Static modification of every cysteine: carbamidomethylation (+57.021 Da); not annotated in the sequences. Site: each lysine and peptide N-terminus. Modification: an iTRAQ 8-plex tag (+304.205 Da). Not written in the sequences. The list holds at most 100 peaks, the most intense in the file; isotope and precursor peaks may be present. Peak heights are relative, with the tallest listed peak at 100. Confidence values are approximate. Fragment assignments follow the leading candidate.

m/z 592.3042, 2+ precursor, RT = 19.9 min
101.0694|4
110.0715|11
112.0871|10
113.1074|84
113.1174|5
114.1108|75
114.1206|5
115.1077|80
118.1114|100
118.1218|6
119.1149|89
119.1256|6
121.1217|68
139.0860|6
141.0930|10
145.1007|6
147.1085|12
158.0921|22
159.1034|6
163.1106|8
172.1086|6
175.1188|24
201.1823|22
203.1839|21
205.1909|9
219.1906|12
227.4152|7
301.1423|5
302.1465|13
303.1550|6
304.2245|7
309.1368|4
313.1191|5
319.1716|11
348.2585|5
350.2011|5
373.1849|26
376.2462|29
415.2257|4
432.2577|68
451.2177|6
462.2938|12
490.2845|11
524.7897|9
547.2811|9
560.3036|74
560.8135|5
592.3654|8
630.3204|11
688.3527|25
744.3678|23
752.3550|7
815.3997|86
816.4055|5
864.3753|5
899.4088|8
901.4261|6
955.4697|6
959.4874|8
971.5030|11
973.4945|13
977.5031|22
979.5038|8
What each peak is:
118.1114	tag reporter
119.1149	tag reporter
113.1074	tag reporter
115.1077	tag reporter
114.1108	tag reporter
560.3036	parent-CH4SO^2
432.2577	y4
121.1217	tag reporter
376.2462	b1
688.3527	b4-CH4SO
175.1188	y1
158.0921	y1-NH3
302.1465	y3-NH3
462.2938	a2
490.2845	b2
630.3204	y6-CH4SO
319.1716	y3
112.0871	imm. R-NH3
547.2811	y5
752.3550	b4
118.1218	tag reporter
114.1206	tag reporter
113.1174	tag reporter
348.2585	a1
415.2257	y4-NH3
Top hit: ANM[Oxidation]DLSGR - secure, 99%
Mass error: -2.6 ppm
Explained intensity: 66%
Cleavages seen: 6 of 7
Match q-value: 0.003
Neutral mass: 1182.594 Da
Residues the ladder does not order: S6-G7

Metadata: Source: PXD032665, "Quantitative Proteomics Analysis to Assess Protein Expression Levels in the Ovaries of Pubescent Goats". This one is from Capra hircus. The sample: strain: Anhui white goat; material: ovary; itraq mix: prepubertal and pubertal ovaries. The peptides result from digestion with trypsin. Data acquired on Q Exactive HF.